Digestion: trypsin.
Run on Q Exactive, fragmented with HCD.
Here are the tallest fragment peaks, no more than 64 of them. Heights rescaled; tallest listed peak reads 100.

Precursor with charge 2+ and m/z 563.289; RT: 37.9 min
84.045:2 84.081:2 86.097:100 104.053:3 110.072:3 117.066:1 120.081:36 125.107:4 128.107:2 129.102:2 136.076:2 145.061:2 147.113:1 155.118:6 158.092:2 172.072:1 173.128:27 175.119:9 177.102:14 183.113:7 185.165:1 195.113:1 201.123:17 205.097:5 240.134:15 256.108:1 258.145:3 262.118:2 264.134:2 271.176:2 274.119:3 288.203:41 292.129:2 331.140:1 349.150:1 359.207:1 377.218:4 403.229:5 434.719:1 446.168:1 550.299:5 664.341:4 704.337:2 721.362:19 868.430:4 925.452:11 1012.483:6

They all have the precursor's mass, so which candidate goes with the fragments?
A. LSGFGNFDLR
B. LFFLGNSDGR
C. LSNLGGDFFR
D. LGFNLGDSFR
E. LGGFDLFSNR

A. Matched b and y ion counts: 12 for A, 2 for B, 4 for C, 2 for D and 2 for E.

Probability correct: 99%
Assignments:
* 86.097 = immonium L/I
* 117.066 = int. SG-CO
* 120.081 = immonium F
* 145.061 = int. SG
* 158.092 = y_1-NH3
* 172.072 = int. GN
* 173.128 = a_2
* 175.119 = y_1
* 177.102 = int. GF-CO
* 183.113 = b_2-H2O
* 201.123 = b_2
* 205.097 = int. GF
* 240.134 = b_3-H2O
* 258.145 = b_3
* 262.118 = int. NF
* 271.176 = y_2-NH3
* 274.119 = int. SGF-H2O
* 288.203 = y_2
* 292.129 = int. SGF
* 349.150 = int. SGFG
* 403.229 = y_3
* 434.719 = y_7^2
* 550.299 = y_4
* 664.341 = y_5
* 704.337 = y_6-NH3
* 721.362 = y_6
* 868.430 = y_7
* 925.452 = y_8
* 1012.483 = y_9